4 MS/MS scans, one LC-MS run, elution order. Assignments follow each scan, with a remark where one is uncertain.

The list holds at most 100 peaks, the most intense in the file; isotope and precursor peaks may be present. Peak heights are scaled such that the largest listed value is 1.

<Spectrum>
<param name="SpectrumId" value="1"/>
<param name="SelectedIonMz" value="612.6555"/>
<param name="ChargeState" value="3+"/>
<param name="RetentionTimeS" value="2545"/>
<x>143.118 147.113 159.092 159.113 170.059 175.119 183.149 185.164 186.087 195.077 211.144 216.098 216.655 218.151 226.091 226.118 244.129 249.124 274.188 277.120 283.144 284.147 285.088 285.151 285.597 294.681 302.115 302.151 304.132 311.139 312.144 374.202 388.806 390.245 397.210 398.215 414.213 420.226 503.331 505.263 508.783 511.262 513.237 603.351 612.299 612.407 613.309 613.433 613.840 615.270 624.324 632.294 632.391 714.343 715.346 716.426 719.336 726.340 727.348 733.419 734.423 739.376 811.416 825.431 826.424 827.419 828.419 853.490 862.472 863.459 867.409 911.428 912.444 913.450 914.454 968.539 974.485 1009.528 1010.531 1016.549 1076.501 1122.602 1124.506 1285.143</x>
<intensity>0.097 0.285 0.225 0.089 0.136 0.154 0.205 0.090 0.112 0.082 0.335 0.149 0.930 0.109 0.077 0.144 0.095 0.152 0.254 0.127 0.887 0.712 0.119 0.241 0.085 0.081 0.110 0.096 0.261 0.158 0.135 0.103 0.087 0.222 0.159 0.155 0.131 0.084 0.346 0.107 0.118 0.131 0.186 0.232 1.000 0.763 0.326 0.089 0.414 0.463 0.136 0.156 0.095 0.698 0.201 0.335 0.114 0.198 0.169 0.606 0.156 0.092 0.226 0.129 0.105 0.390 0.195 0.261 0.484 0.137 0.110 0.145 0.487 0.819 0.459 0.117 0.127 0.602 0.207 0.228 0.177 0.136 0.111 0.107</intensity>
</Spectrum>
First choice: KN[Deamidated]GEGQVLFETEISRK (prob. 95%)
Chemical formula: C79H130N22O28 | Share of listed intensity explained: 32% | Order not shown by the fragments: K1-N2, G3-Q6, T11-E12, S14-R15
Identified fragments: 147.11 -> y1, 226.12 -> b2-H2O, 244.13 -> b2, 283.14 -> b3-H2O, 390.25 -> y3, 414.21 -> b8(2+), 503.33 -> y4, 505.26 -> y8(2+), 615.27 -> b6, 714.34 -> b7, 715.35 -> b7 13C, 733.42 -> y6, 734.42 -> y6 13C, 827.42 -> b8, 828.42 -> b8 13C, 862.47 -> y7, 974.49 -> b9, 1009.53 -> y8, 1010.53 -> y8 13C, 1122.60 -> y9

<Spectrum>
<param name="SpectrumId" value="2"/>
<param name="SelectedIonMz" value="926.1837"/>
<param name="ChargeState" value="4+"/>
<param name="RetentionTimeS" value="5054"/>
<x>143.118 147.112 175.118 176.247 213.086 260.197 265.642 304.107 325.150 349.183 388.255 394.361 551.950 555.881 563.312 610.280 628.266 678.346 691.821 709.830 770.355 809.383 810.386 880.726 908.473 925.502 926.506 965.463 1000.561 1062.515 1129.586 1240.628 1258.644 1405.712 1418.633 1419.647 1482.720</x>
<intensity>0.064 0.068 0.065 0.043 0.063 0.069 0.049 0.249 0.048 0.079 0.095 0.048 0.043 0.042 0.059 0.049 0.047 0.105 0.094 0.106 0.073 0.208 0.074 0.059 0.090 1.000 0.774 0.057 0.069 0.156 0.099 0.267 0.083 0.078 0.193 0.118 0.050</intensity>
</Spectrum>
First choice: QNEIAMFPHEVNHFFPGSTVPDSGPGVMDTISSR with an M+1 precursor (prob. 55%) / anything else (prob. 45%)
Identified fragments: 175.12 -> y1, 349.18 -> y3, 563.31 -> y5, 678.35 -> y6, 709.83 -> y14(2+), 809.38 -> y7, 810.39 -> y7 13C, 965.46 -> y9, 1062.52 -> y10, 1418.63 -> y14, 1419.65 -> y14 13C

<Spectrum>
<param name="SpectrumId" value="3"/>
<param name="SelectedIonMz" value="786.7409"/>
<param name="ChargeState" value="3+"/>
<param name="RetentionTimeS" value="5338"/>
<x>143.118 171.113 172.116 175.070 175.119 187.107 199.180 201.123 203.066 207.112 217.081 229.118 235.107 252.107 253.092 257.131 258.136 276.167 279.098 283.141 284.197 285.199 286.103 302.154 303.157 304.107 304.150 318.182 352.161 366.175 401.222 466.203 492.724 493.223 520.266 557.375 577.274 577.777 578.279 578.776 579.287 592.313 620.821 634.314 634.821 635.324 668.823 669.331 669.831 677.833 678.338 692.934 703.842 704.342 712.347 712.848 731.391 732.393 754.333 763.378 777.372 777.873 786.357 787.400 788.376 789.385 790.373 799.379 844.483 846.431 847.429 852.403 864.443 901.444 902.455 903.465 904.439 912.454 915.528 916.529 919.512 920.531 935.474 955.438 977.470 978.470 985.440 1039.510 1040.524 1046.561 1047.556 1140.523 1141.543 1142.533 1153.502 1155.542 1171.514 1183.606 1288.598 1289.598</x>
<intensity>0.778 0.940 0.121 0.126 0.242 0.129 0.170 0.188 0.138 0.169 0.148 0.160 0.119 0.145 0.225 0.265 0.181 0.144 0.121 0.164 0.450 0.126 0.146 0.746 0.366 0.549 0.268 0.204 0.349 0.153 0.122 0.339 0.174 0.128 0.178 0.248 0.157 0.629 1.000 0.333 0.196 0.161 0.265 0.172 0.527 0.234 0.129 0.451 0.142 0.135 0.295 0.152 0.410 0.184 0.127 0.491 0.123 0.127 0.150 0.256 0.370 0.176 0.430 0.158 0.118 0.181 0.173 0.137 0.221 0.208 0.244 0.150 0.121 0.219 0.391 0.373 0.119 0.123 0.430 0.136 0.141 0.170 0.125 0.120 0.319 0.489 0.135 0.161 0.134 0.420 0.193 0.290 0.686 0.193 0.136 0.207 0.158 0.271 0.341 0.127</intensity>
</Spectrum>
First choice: DVHNIYGLYVHMATADGLVLR with an M+1 precursor (prob. 99%)
Chemical formula: C106H165N29O30S | Share of listed intensity explained: 17% | Order not shown by the fragments: D1-H3, I5-G7, Y9-V10, T14-D16, G17-L20
Identified fragments: 175.12 -> y1, 187.11 -> a2, 352.16 -> b3, 466.20 -> b4, 557.38 -> y5, 592.31 -> y11(2+), 712.85 -> b12-H2O(2+), 799.38 -> b7, 844.48 -> y8, 912.45 -> b8, 915.53 -> y9, 916.53 -> y9 13C, 977.47 -> b18-NH3(2+), 1046.56 -> y10, 1047.56 -> y10 13C, 1183.61 -> y11

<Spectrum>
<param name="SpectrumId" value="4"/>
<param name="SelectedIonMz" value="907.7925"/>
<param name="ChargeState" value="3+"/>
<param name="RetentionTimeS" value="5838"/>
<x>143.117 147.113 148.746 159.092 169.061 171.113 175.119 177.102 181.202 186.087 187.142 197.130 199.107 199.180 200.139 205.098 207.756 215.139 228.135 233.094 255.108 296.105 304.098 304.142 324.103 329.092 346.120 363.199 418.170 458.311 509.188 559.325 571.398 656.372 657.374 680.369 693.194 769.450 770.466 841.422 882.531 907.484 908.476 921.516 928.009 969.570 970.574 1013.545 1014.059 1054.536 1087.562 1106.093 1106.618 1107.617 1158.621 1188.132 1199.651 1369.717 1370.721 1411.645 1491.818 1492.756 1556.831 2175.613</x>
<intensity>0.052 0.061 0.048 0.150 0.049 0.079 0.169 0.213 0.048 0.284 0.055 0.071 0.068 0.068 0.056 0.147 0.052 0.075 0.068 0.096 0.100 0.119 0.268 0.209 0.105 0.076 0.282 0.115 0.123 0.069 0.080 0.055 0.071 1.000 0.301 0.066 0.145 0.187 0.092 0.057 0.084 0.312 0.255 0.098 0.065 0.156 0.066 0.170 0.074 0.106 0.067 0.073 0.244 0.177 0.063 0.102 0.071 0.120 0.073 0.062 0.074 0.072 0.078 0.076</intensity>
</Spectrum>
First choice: GQC[Carbamidomethyl]YWGLSYLGTNIHSLLPPVSTR with an M+2 precursor (prob. 98%)
Chemical formula: C123H187N33O35S | Share of listed intensity explained: 52% | Order not shown by the fragments: G1-Q2, W5-L7, S8-L10, G11-I14, P20-V21, S22-T23
Identified fragments: 143.12 -> internal GL-CO, 159.09 -> W immonium, 169.06 -> b2-NH3, 171.11 -> internal GL, 175.12 -> y1, 186.09 -> b2, 197.13 -> internal PV, 200.14 -> internal NI-CO, 228.14 -> internal NI, 296.11 -> internal C[Carbamidomethyl]Y-CO, 324.10 -> internal C[Carbamidomethyl]Y, 329.09 -> b3-NH3, 346.12 -> b3, 363.20 -> y3, 509.19 -> b4, 559.33 -> y5, 656.37 -> y6, 657.37 -> y6 13C, 769.45 -> y7, 882.53 -> y8, 928.01 -> y17(2+), 969.57 -> y9, 970.57 -> y9 13C, 1106.09 -> y20(2+), 1106.62 -> y10, 1107.62 -> y10 13C, 1491.82 -> y14

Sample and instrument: Organism: Bos taurus. The study asks how an enhanced plane of nutrition in early life affects the anterior pituitary proteome of heifer calves. Calves were fed a high or moderate plane of nutrition from 3 to 21 weeks of age. Anterior pituitary tissue was then harvested for label-free proteomics. The enzyme used for digestion was trypsin. These are HCD spectra acquired on Q Exactive HF.